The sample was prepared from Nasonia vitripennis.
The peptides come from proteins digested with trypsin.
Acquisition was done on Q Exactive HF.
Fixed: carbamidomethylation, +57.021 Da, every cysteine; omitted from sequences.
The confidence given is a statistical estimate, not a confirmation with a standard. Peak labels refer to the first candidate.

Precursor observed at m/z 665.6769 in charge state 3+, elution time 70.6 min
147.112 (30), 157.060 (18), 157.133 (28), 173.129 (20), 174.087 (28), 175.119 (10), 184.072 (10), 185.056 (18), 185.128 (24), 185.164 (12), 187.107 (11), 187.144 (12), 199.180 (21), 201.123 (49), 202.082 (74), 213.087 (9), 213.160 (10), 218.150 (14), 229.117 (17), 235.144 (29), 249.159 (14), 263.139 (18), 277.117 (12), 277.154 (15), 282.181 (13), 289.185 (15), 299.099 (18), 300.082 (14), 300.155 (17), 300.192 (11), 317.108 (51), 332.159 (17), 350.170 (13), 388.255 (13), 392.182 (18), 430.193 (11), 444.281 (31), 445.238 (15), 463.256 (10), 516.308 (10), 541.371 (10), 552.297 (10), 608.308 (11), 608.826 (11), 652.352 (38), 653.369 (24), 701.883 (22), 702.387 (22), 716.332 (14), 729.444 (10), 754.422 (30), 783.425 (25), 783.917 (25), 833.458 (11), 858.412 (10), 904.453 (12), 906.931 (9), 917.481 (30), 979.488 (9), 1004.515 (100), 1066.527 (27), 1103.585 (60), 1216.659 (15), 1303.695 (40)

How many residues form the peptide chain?
Residues: 18.

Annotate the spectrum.
- y1 +K, 147.112
- y2 +A, 218.150
- y3 +A, 289.185
- y4 +V, 388.255
- y5 +Q, 516.308
- y6 +H, 653.369
- y7 +T, 754.422
- y8 +Y, 917.481
- y9 +S, 1004.515
- y10 +V, 1103.585
- y10^2, 552.297
- y11 +L, 1216.659
- y11^2, 608.826
- y12 +S, 1303.695
- y12^2, 652.352
- y13^2 +V, 701.883
- y14^2 +Y, 783.425
- b2 +NS, 202.082
- b3 +D, 317.108
- b4 +I, 430.193
- y2-17, 201.123
- b2-18, 184.072
- b2-17, 185.056
- b3-18, 299.099
- b3-17, 300.082
- a2, 174.087
- int LV-28, 185.164
- int VS, 187.107
- int LV, 213.160
- int DI, 229.117
- int YV-28, 235.144
- int IY-28, 249.159
- int YV, 263.139
- int IY, 277.154
- int VSL-18, 282.181
- int VSL, 300.192
- int YVS-18, 332.159
- int YVS, 350.170
- int DIY, 392.182
- int IYVS, 463.256
- y13^2+i, 702.387

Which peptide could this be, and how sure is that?
NSDIYVSLVSYTHQVAAK [99%]

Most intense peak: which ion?
The annotation at m/z 1004.515 is y9, which stands for the last 9 residues (SYTHQVAAK), charge 1+.

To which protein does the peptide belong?
Rab GDP dissociation inhibitor (A0A7M7Q2W4), residues 328 to 345 (shared; other genes: 1).

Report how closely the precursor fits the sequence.
The mass error is -1.0 ppm, as the calculated m/z is 665.6776.